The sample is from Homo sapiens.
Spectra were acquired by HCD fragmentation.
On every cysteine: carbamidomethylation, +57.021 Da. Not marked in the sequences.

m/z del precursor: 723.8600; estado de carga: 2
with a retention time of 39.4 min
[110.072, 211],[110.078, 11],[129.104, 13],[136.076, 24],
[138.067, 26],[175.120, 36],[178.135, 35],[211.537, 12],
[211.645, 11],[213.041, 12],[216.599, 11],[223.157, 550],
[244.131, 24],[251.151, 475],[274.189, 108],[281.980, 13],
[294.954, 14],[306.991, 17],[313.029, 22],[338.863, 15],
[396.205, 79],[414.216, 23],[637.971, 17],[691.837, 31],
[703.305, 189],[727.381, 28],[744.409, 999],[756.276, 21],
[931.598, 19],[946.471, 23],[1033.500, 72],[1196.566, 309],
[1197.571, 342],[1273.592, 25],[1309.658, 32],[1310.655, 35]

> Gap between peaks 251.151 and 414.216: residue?
Between the peaks lies a gap of 163.065, matching tyrosine (Y), for which the residue mass is 163.063.

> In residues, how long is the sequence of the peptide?
The peptide has 12 residues.

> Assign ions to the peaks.
175.12	y1
274.19	y2
744.41	y6
946.47	y8
1033.50	y9
1196.57	y10
1309.66	y11
251.15	b2
414.22	b3
703.31	b6
727.38	y6-NH3
396.21	b3-H2O
223.16	a2
110.07	imm. H
136.08	imm. Y
1197.57	y10+i
1310.66	y11+i

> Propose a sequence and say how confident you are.
HIYSSDPPFEVR
Conf.: near certain